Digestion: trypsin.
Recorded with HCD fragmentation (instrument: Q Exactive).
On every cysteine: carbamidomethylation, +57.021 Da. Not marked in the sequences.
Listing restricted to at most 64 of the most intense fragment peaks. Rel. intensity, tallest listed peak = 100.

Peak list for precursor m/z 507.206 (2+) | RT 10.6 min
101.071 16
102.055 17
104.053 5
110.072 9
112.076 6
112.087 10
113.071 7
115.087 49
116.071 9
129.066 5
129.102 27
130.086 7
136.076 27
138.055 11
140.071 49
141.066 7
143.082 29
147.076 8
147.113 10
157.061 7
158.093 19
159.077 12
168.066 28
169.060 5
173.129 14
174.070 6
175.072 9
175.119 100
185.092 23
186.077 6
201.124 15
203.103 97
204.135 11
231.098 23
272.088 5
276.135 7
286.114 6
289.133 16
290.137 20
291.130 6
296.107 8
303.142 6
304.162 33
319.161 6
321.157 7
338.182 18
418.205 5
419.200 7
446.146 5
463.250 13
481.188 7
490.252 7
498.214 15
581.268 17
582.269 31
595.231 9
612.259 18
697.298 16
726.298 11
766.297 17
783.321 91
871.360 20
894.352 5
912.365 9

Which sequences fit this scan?
TEGNNCYR, 99%

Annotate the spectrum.
175.12,y1+ +R
338.18,y2+ +Y
498.21,y3+ +C
612.26,y4+ +N
726.30,y5+ +N
783.32,y6+ +G
912.37,y7+ +E
231.10,b2+ +TE
158.09,y1-NH3+
321.16,y2-NH3+
481.19,y3-NH3+
595.23,y4-NH3+
766.30,y6-NH3+
894.35,y7-H2O+
203.10,a2+
286.11,internal GNN
446.15,internal GNNC
102.06,immonium E
112.09,immonium R-NH3
136.08,immonium Y

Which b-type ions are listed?
b2.

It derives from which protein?
RE66761p (Tom70, Q8MT29), residues 95 to 102.

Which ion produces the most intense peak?
m/z 175.119 = y1+; the last residue (R), charge 1+.